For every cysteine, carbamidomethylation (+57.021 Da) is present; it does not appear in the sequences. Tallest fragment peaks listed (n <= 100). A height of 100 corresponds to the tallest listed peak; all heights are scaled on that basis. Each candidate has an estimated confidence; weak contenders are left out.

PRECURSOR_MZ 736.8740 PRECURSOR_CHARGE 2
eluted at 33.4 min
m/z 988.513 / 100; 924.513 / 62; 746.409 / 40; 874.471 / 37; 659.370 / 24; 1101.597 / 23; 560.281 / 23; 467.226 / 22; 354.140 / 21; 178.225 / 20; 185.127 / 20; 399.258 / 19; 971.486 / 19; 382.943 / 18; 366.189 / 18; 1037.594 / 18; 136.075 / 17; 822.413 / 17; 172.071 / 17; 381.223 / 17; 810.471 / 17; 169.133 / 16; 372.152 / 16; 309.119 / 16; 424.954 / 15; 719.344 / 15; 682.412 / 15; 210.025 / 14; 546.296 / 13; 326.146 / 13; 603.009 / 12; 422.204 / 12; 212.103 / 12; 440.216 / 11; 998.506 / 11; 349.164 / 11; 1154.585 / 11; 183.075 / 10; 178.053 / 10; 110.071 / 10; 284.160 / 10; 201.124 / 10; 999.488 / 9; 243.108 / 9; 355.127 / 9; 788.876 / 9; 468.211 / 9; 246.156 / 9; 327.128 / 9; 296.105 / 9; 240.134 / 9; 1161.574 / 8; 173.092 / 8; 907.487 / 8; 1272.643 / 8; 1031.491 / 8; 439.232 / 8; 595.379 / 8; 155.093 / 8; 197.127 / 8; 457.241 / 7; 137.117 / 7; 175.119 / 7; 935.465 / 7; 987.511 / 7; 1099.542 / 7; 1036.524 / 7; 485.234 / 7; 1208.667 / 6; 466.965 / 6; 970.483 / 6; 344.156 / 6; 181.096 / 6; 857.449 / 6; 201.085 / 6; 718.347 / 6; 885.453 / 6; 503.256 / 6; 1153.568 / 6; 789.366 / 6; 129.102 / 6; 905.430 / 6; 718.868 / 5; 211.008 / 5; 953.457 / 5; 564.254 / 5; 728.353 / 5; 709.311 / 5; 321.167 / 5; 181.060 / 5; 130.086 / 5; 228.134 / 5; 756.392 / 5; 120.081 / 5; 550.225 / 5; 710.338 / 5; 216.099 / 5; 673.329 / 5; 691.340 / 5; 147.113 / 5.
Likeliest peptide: EAGNINQSLM(+15.99)TLR(+10.01) [0.99]
Formula: C53[13C]6H103N15[15N]4O22S; Calculated monoisotopic mass: 1471.7328 Da; Share of listed intensity explained: 48%; Bonds covered: 9 of 12; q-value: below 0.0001; Species: Homo sapiens; Residues the ladder does not order: E1-A2, G3-N4, T11-L12
Ion assignments:
173.092  a2
183.075  b2-H2O
185.127  y1
201.085  b2
243.108  internal-AGN
344.156  a4
354.140  b4-H2O
355.127  b4-NH3
372.152  b4
399.258  y3
457.241  a5
467.226  b5-H2O
468.211  b5-NH3
485.234  b5
546.296  y4
595.379  y5-CH4SO
659.370  y5
682.412  y6-CH4SO
728.353  p-NH3^2
746.409  y6
810.471  y7-CH4SO
857.449  y7-NH3
874.471  y7
924.513  y8-CH4SO
970.483  y8-H2O
971.486  y8-NH3
988.513  y8
1037.594  y9-CH4SO
1101.597  y9
1208.667  y11-CH4SO
1272.643  y11

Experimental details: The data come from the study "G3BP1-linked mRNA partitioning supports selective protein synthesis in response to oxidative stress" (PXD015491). Sample from Homo sapiens. The sample: strain: PC-3; material: cells; extract: streptavidin pull-down of APEX-biotinylated proteins; silac mix: light empty-vector APEX control and heavy APEX-G3BP1. The protease used was trypsin. The measurements used Orbitrap Fusion Lumos as the mass spectrometer and HCD for fragmentation.